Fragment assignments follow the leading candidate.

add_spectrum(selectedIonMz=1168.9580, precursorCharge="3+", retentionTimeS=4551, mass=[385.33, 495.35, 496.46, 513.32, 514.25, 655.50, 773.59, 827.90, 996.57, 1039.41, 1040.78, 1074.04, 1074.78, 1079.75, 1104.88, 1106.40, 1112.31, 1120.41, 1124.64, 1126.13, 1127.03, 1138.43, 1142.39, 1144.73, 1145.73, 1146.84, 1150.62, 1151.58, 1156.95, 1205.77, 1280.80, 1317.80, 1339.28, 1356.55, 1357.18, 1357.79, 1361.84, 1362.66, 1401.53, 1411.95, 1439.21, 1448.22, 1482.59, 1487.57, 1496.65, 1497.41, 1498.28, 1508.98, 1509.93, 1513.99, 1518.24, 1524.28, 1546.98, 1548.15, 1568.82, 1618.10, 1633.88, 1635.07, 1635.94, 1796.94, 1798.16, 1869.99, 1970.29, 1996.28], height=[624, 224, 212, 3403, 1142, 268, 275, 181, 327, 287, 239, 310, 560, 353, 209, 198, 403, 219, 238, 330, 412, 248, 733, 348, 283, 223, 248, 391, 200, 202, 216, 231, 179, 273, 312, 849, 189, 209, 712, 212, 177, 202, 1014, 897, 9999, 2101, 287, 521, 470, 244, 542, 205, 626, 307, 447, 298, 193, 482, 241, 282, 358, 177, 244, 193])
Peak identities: nothing assigned
Top candidate: unidentified
Measured neutral mass: 3503.852 Da

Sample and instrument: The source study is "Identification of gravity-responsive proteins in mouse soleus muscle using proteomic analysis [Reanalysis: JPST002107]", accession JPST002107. Biological source: Mus musculus. Protease: trypsin. Instrument: LTQ Orbitrap Elite (fragmentation by CID). Expect fragment mass errors of up to 0.5 m/z.